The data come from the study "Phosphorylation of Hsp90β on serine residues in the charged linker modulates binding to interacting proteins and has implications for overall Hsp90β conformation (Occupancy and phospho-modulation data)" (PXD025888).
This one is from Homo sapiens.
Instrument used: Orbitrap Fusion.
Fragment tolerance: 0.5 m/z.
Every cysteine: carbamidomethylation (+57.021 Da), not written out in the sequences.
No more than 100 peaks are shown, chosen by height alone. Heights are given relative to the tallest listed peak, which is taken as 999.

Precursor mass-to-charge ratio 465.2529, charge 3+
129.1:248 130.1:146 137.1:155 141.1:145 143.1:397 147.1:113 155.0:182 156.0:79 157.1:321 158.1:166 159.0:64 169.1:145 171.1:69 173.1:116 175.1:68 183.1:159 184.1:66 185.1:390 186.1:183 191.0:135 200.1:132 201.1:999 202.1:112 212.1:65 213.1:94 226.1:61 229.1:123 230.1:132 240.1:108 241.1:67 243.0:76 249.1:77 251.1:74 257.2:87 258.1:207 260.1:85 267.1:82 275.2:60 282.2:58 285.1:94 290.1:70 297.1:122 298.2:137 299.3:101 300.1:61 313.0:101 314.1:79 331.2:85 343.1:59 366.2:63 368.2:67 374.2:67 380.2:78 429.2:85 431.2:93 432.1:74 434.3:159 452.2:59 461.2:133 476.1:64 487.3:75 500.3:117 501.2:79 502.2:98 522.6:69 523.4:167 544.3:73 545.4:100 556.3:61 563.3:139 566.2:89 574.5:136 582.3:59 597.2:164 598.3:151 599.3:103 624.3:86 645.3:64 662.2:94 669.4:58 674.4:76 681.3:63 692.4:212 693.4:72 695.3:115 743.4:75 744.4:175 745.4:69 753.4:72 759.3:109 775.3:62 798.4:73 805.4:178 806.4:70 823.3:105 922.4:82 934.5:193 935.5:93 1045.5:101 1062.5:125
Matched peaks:
155.0,y1
434.3,y3
563.3,y4
282.2,y4++
692.4,y5
805.4,y6
934.5,y7
1062.5,y8
597.2,y9++
201.1,b2
183.1,b2-H2O
173.1,a2
1045.5,y8-NH3 or a9
693.4,y5 M+1
806.4,y6 M+1
935.5,y7 M+1
Rank 1: ISMQELEELR(+10.01)K(+8.01)
Confidence in the match: 99%
PTMs: a heavy SILAC label on R10 and a heavy SILAC label on K11; Chemical formula: C46[13C]12H102N10[15N]6O20S; Monoisotopic mass: 1392.7402 Da; Error: -2.4 ppm; Neutral mass: 1392.737 Da